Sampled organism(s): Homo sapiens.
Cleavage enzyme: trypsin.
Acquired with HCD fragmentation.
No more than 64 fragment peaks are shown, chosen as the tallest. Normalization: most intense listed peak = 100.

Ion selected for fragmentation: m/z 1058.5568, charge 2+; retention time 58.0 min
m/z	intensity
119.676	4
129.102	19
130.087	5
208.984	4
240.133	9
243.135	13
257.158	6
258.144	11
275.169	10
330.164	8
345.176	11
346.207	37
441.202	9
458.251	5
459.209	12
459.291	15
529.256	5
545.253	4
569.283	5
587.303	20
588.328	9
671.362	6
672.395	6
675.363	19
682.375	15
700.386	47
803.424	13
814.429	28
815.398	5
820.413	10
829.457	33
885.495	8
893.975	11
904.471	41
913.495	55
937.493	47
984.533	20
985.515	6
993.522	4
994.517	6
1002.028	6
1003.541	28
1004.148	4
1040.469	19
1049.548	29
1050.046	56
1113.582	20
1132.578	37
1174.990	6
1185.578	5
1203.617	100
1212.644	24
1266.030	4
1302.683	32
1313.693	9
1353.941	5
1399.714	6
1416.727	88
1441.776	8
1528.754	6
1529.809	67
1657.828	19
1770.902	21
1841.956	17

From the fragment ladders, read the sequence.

Converting the precursor at m/z 1058.5568 (2+) to neutral mass gives 2115.099 Da.

y ions, from the C-terminus, starting at water plus a proton (19.018):
y2 275.169: +256.151 = possibly K + Q
y3 346.207: +71.038 = A
y4 459.291: +113.084 = L/I
y5 588.328: +129.037 = E
y6 675.363: +87.035 = S
y7 803.424: +128.061 = Q
y8 904.471: +101.047 = T
y9 1003.541: +99.070 = V
y10 1132.578: +129.037 = E
y11 1203.617: +71.039 = A
y12 1302.683: +99.066 = V
y13 1416.727: +114.044 = N
y14 1529.809: +113.082 = L/I
Spacing between the final y ion and MH+: 586.30 = unidentified residues

b ions in order from the N-terminus, measured from a proton (1.007):
b2 243.135: +242.128 = possibly E + L/I, or K + N
b3 330.164: +87.029 = S
b4 459.209: +129.045 = E
b5 587.303: +128.094 = K
b6 700.386: +113.083 = L/I
b7 814.429: +114.043 = N
b8 913.495: +99.066 = V
b9 984.533: +71.038 = A
b10 1113.582: +129.049 = E
b11 1212.644: +99.062 = V
b12 1313.693: +101.049 = T
b? 1657.828: +344.135 = unidentified residues
b? 1770.902: +113.074 = L/I
b? 1841.956: +71.054 = A
Mass difference, last b ion to MH+ minus H2O: 256.14 = possibly K + Q

So far the sequence reads <242.128>SEKLNVAEVTQSELA<256.151>, with masses in place of the unread parts. Leu and Ile weigh the same, so both are written L.

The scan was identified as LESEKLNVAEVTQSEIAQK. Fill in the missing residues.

The gap of 242.128 is LE, calculated 242.127.
The gap of 256.151 is QK, calculated 256.154.
Calculated mass 2115.106 Da; observed 2115.099 Da.

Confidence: almost certain
Peak annotations: y(11) = 1203.617, y(13) = 1416.727, y(14) = 1529.809, precursor-NH3 2+ = 1050.046, b(8) = 913.495, b(6) = 700.386, y(17) 2+ = 937.493, y(8) = 904.471, y(3) = 346.207, y(10) = 1132.578, y(15) 2+ = 829.457, y(12) = 1302.683, precursor-H2O 2+ = 1049.548, y(9) = 1003.541, b(7) = 814.429, b(11) = 1212.644, b(16) = 1770.902, b(10) = 1113.582, b(9) = 984.533, b(5) = 587.303, y(1)-H2O = 129.102, y(6) = 675.363, b(15) = 1657.828, b(17) = 1841.956, y(4) = 459.291, b(6)-H2O = 682.375, b(2) = 243.135, y(7) = 803.424, b(4) = 459.209, y(16) 2+ = 893.975, internal-SEK = 345.176, y(2)-NH3 = 258.144, b(15)-H2O 2+ = 820.413, y(2) = 275.169, y(5) = 588.328, b(12) = 1313.693, b(4)-H2O = 441.202, a(8) = 885.495, b(3) = 330.164, b(18) 2+ = 985.515, y(18) 2+ = 1002.028, y(2)-H2O = 257.158, y(13)-NH3 = 1399.714, a(6) = 672.395, b(5)-H2O = 569.283, y(1)-NH3 = 130.087